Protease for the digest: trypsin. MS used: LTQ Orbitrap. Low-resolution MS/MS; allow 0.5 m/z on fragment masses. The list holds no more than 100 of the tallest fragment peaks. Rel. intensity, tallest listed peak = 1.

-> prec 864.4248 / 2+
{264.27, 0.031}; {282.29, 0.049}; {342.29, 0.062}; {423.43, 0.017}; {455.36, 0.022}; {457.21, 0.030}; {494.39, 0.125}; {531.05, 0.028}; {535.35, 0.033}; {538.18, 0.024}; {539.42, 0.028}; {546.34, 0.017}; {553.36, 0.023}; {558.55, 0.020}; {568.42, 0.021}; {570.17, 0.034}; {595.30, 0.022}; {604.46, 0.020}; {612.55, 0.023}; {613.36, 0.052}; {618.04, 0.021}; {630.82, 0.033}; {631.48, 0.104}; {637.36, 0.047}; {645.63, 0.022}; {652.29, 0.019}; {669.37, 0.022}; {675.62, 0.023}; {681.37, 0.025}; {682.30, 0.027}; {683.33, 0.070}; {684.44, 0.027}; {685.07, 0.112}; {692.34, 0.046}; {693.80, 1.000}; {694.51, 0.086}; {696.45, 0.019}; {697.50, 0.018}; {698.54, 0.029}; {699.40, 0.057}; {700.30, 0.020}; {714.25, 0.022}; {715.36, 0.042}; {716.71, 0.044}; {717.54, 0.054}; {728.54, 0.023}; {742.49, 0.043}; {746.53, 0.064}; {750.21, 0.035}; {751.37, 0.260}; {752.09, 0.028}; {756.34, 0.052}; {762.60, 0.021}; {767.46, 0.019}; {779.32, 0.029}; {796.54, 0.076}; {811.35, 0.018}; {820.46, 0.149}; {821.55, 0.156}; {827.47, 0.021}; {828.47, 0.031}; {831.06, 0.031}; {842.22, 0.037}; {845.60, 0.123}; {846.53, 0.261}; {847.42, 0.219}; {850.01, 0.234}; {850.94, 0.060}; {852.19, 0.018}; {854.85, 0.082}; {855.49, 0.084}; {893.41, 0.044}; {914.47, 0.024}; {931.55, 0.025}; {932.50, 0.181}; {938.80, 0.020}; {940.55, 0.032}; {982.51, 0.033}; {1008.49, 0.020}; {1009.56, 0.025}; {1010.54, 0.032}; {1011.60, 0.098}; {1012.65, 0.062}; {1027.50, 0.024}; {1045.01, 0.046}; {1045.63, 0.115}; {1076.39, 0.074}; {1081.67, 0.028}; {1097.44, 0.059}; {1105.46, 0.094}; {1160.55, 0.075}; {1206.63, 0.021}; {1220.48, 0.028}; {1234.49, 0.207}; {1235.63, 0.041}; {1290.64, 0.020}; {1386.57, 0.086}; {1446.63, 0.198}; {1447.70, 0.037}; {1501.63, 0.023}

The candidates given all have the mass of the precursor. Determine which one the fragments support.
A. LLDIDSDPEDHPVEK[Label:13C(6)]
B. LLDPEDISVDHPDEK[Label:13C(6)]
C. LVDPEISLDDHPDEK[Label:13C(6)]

LLDPEDISVDHPDEK[Label:13C(6)], labeled B.

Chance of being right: 0.99
Fragment assignments:
| m/z | ion |
|---|---|
| 264.27 | y2-H2O |
| 282.29 | y2 |
| 342.29 | b3 |
| 494.39 | y4 |
| 568.42 | b5 |
| 613.36 | y5-H2O |
| 631.48 | y5 |
| 683.33 | b6 |
| 684.44 | b6+i |
| 685.07 | y12-H2O(2+) |
| 693.80 | y12(2+) |
| 746.53 | y6 |
| 751.37 | y13(2+) |
| 796.54 | b7 |
| 827.47 | y7-H2O |
| 828.47 | y7-NH3 |
| 845.60 | y7 |
| 855.49 | p-H2O(2+) |
| 914.47 | y8-H2O |
| 932.50 | y8 |
| 982.51 | b9 |
| 1027.50 | y9-H2O |
| 1045.63 | y9 |
| 1160.55 | y10 |
| 1234.49 | b11 |
| 1235.63 | b11+i |
| 1386.57 | y12 |
| 1446.63 | b13 |
| 1447.70 | b13+i |
| 1501.63 | y13 |